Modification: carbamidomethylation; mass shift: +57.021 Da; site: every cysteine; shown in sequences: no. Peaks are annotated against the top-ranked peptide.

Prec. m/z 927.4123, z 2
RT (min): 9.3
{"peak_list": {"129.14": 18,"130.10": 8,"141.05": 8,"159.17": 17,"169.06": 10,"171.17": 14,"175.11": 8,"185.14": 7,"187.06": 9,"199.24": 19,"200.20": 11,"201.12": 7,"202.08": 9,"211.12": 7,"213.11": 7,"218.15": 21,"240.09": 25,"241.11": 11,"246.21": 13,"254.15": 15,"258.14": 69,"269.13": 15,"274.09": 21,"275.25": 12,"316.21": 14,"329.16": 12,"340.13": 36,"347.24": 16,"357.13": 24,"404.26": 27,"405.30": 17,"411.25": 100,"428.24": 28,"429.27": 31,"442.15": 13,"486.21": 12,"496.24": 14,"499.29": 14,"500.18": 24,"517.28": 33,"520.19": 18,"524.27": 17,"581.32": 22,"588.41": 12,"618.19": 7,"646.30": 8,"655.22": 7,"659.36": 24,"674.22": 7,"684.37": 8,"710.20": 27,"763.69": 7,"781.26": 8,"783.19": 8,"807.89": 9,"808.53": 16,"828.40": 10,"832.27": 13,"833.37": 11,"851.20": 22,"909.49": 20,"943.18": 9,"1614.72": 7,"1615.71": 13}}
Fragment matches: 175.11 = y1; 520.19 = y4; 851.20 = y7; 655.22 = y12 2+; 159.17 = b2; 659.36 = b6; 618.19 = y5-NH3; 646.30 = y12-H2O 2+; 141.05 = b2-H2O; 254.15 = b3-H2O; 404.26 = a4; 517.28 = a5 or y9-H2O 2+
Leading candidate: ASLCLNGSSLSEDDTER
Est. probability: 90%
Theoretical neutral mass: 1852.8109 Da
Error: -0.5 ppm
Bonds covered: 6 of 16
Residues the ladder does not order: A1-S2, L3-L5, G7-L10, S11-D13, D14-E16

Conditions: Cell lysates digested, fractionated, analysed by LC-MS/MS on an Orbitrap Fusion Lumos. Digest: trypsin. Instrument of acquisition: Orbitrap Fusion Lumos. The fragment scans are low resolution (about ±0.5 m/z).